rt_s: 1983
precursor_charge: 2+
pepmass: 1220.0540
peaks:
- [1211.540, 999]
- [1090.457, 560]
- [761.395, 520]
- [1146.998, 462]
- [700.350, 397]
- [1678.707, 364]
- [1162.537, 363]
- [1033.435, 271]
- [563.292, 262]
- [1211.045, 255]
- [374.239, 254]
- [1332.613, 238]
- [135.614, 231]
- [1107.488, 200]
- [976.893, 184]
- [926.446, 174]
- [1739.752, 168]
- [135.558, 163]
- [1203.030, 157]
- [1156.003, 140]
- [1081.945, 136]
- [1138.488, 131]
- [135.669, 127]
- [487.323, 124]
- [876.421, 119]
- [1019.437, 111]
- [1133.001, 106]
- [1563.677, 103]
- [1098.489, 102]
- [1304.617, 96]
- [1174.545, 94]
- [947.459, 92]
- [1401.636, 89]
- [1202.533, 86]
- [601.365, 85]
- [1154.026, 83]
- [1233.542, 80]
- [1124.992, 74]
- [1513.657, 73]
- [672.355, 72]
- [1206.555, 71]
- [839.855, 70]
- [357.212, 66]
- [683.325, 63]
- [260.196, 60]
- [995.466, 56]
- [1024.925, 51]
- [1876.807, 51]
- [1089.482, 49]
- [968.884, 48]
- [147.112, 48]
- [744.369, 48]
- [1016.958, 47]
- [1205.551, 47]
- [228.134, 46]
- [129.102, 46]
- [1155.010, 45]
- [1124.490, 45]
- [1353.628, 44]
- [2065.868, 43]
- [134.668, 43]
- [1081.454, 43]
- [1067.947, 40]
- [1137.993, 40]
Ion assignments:
  147.112 y1
  260.196 y2
  374.239 y3
  487.323 y4
  601.365 y5
  761.395 y6
  876.421 y7
  947.459 y8
  1107.488 y9
  1206.555 y10
  1353.628 y11
  1513.657 y12
  1739.752 y14
  1876.807 y15
  1016.958 y16(2+)
  1098.489 y17(2+)
  1162.537 y18(2+)
  563.292 b4
  700.350 b5
  926.446 b7
  1233.542 b9
  1332.613 b10
  1563.677 b12
  1678.707 b13
  839.855 b13(2+)
  976.893 b15(2+)
  2065.868 b16
  1033.435 b16(2+)
  1090.457 b17(2+)
  1146.998 b18(2+)
  129.102 y1-H2O
  357.212 y3-NH3
  744.369 y6-NH3
  1089.482 y9-H2O
  1154.026 y18-NH3(2+)
  683.325 b5-NH3
  1024.925 b16-NH3(2+)
  1081.454 b17-H2O(2+)
  1081.945 b17-NH3(2+)
  1137.993 b18-H2O(2+)
  1138.488 b18-NH3(2+)
  672.355 a5
  1205.551 a9
  1304.617 a10
  1211.045 p-H2O(2+)
  1211.540 p-NH3(2+)
  228.134 NL internal
First choice: DKYRHPEC[Carbamidomethyl]FVC[Carbamidomethyl]ADC[Carbamidomethyl]NLNLK
Match probability: 0.99
Modified residues: carbamidomethylation on C8, carbamidomethylation on C11 and carbamidomethylation on C14; Chemical formula: C103H159N31O32S3; Calculated monoisotopic mass: 2438.0930 Da; Matched intensity: 83%; Backbone bonds with an ion: 17 of 18; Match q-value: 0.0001; Protein match: PDZ and LIM domain protein 3 (PDLIM3, Q53GG5); Residues: 310-328; Protein's organism: Homo sapiens; Observed mass: 2438.093 Da; Residues the ladder does not order: P6-E7

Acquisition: This one is from Homo sapiens. Conditions of this sample: material: right atrium biopsy; clinical group: mitral valve regurgitation; fraction: 2. The peptides come from proteins digested with trypsin. Acquisition details: instrument Q Exactive, fragmentation HCD.